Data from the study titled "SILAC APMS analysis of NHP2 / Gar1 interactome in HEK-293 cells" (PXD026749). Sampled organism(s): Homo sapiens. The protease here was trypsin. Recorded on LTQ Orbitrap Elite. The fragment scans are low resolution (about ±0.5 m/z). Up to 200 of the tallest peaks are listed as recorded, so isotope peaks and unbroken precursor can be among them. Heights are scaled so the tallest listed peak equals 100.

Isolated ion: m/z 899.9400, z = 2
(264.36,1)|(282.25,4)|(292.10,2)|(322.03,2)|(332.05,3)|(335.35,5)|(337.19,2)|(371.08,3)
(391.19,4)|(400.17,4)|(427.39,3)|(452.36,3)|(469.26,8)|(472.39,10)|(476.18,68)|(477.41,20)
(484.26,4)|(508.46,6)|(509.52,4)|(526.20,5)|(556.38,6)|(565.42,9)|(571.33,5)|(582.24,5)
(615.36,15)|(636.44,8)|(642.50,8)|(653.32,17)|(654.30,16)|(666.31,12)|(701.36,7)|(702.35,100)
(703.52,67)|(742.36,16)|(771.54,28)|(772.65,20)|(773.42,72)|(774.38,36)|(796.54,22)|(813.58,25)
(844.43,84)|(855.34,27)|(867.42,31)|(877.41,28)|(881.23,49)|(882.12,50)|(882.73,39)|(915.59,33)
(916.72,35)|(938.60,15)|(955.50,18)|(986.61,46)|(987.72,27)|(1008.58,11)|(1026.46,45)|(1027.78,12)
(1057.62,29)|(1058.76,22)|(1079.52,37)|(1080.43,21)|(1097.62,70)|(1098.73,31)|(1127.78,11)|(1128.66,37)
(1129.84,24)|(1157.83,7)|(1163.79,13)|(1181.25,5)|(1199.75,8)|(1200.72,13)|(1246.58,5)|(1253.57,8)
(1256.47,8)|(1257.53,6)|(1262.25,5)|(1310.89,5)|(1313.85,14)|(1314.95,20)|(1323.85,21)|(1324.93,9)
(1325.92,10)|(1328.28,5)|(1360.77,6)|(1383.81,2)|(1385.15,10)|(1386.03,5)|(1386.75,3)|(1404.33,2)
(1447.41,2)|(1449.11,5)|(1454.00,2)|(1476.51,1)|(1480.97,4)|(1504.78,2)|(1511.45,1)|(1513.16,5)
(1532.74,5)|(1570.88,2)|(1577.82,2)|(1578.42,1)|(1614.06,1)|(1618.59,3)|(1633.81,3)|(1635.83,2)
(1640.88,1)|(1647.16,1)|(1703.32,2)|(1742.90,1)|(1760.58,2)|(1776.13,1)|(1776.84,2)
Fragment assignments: 282.25: y2 +PR(+10), 476.18: y4 +PP, 702.35: y6 +PE, 773.42: y7 +A, 844.43: y8 +A, 915.59: y9 +A, 986.61: y10 +A, 1057.62: y11 +A, 1128.66: y12 +A, 1199.75: y13 +A, 1313.85: y15 +GG, 742.36: b9, 813.58: b10 +A, 955.50: b12 +AA, 1026.46: b13 +A, 1097.62: b14 +A, 1323.85: b16 +PE, 469.26: b5-NH3, 526.20: b6-NH3, 582.24: b7-H2O, 653.32: b8-H2O, 867.42: b11-NH3, 1008.58: b13-H2O, 1079.52: b14-H2O, 774.38: y7 iso1, 987.72: y10 iso1, 1058.76: y11 iso1, 1080.43: b14-H2O iso1, 1098.73: b14 iso1, 1129.84: y12 iso1, 1324.93: b16 iso1
Best match: GDNQAGGAAAAAAAPEPPPR(+10)
Match confidence: 0.99
Intensity explained: 56%; Backbone bonds with an ion: 11 of 19; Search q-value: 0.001; Organism: Homo sapiens